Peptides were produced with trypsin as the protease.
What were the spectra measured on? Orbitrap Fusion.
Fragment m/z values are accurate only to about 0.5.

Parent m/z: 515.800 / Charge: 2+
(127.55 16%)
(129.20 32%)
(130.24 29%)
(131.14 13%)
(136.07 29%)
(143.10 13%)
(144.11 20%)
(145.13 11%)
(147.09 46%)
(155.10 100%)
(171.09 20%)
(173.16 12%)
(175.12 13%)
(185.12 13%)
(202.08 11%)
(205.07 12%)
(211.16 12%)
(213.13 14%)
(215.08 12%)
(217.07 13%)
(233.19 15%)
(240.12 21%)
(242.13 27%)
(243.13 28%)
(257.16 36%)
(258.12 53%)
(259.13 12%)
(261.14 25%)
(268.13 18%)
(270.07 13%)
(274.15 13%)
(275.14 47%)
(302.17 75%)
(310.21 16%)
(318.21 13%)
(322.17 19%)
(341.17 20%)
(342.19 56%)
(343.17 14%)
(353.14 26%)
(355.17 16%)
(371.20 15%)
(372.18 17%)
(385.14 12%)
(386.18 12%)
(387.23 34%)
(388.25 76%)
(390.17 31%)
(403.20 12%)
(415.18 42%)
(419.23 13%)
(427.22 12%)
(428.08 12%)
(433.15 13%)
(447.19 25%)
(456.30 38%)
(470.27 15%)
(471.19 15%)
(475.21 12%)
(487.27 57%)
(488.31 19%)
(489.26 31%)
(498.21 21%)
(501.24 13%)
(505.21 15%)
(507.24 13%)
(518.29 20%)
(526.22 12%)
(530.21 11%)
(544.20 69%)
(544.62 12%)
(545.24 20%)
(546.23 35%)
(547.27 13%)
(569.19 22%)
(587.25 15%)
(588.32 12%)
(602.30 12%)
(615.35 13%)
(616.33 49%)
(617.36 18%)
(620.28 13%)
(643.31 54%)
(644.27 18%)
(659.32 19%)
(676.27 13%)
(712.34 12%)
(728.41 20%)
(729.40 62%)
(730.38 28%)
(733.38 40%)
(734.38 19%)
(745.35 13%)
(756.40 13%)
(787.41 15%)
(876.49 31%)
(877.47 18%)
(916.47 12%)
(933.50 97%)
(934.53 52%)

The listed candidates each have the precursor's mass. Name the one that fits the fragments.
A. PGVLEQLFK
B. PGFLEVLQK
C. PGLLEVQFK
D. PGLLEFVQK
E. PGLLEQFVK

Option B, PGFLEVLQK.

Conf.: secure, 99%
Marked peaks:
147.09  y1
275.14  y2
388.25  y3
487.27  y4
616.33  y5
729.40  y6
876.49  y7
933.50  y8
155.10  b2
302.17  b3
415.18  b4
544.20  b5
643.31  b6
756.40  b7
257.16  y2-H2O
371.20  y3-NH3
470.27  y4-NH3
916.47  y8-NH3
526.22  b5-H2O
274.15  a3
488.31  y4 isotope
617.36  y5 isotope
644.27  b6 isotope
730.38  y6 isotope
877.47  y7 isotope
934.53  y8 isotope